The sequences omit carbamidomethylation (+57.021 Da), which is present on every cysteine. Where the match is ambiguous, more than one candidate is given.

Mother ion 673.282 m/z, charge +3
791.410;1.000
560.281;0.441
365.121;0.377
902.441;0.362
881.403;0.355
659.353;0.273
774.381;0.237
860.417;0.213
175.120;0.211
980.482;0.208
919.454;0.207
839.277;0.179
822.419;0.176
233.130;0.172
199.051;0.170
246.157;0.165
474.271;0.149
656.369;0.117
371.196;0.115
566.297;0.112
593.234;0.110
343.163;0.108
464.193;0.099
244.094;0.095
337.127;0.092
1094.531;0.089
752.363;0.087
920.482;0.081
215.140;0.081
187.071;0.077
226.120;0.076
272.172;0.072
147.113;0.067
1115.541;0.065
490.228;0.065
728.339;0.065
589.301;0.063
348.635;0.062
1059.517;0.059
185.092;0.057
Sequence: YCHM(ox)ACPYGAPQYNAAK 90%
Modifications: oxidation on M4
Explained intensity: 33%
What each peak is: 147.113 [y1] | 226.120 [int GAP] | 566.297 [y5] | 774.381 [y7-17] | 791.410 [y7] | 839.277 [b6] | 902.441 [y9-17] | 919.454 [y9]

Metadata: Derived from Enterobacter cloacae. The sample: strain: ATCC 23355; material: cell lysate; extract: streptavidin enrichment of click-labelled proteins. The proteins underwent trypsin digestion. Acquisition was done on Q Exactive Plus. Fragments with a clear isotope pattern were recalculated as singly charged ions.